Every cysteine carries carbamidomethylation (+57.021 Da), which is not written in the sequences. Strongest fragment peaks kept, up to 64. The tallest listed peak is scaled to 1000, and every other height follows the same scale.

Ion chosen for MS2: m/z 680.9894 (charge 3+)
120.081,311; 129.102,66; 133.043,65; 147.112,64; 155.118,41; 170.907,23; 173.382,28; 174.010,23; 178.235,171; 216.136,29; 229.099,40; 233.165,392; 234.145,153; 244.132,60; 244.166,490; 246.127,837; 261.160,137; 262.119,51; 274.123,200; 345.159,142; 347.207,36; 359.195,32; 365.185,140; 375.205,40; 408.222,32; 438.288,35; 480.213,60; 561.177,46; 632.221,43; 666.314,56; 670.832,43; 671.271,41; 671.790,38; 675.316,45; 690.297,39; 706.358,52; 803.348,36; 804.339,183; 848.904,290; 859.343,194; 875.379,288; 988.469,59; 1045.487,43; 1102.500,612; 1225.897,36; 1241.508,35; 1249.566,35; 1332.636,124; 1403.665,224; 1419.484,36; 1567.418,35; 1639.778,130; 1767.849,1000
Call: CLAGPMAADRYELLDMSK - almost certain
Theoretical neutral mass: 2039.9479 Da
Explained intensity: 45%
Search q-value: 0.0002
Order taken from the database: C1-L2, P5-M6, A8-L14
Ion assignments: [(129.10, "y1-18"), (133.04, "a1"), (147.11, "y1"), (216.14, "y2-18"), (229.10, "int PM"), (234.15, "y2"), (246.13, "a2"), (274.12, "b2"), (345.16, "b3"), (365.19, "y3"), (480.21, "y4"), (670.83, "y11(2+)"), (675.32, "parent-17(3+)"), (706.36, "y12(2+)"), (848.90, "y15(2+)"), (1639.78, "y14"), (1767.85, "y16")]

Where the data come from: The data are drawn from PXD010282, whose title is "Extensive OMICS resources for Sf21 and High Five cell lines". Species in the dataset: Spodoptera frugiperda and Trichoplusia ni. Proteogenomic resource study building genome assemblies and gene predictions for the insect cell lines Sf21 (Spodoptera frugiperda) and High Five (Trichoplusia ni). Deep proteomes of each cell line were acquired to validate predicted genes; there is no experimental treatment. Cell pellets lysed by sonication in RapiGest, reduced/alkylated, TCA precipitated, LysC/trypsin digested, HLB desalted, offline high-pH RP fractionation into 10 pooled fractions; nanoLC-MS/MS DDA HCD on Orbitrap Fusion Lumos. Recorded for this sample: strain: High Five; material: cells; extract: tryptic peptides, high pH reversed-phase prefractionated; method: MaxQuant Andromeda peak list, HCD FTMS. Proteins were cut into peptides with trypsin. The peak lists were processed by MaxQuant, which moves fragments of known charge to their 1+ m/z.